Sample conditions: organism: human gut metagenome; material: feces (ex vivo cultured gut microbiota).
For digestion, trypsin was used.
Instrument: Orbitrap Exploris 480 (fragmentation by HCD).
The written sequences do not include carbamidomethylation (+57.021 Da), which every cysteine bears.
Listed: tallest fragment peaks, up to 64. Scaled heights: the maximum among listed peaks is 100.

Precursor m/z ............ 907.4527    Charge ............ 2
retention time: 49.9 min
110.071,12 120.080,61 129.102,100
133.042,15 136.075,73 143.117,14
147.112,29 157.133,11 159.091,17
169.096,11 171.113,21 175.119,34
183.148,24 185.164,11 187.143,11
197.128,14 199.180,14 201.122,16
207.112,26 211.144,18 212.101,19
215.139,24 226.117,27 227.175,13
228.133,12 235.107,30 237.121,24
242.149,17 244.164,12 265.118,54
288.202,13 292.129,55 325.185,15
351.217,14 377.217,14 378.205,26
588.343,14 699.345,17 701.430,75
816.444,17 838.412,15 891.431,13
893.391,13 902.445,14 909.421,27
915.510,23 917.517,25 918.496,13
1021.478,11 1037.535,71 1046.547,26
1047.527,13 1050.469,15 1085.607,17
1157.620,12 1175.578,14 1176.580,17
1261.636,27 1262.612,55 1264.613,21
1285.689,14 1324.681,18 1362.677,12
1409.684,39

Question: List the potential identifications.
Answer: AYGLFSEESELAQTLR - 0.99

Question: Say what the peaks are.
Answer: 120.08: Imm-F | 136.08: Imm-Y | 175.12: y1 | 207.11: a2 | 235.11: b2 | 288.20: y2 | 292.13: b3 | 588.34: y5 | 701.43: y6 | 1046.55: y9 | 1175.58: y10 | 1176.58: y10 13C | 1262.61: y11 | 1409.68: y12

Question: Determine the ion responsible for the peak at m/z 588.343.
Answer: m/z 588.343 is y5: the last 5 residues (AQTLR), charge 1+.

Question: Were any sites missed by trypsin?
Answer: Zero missed sites.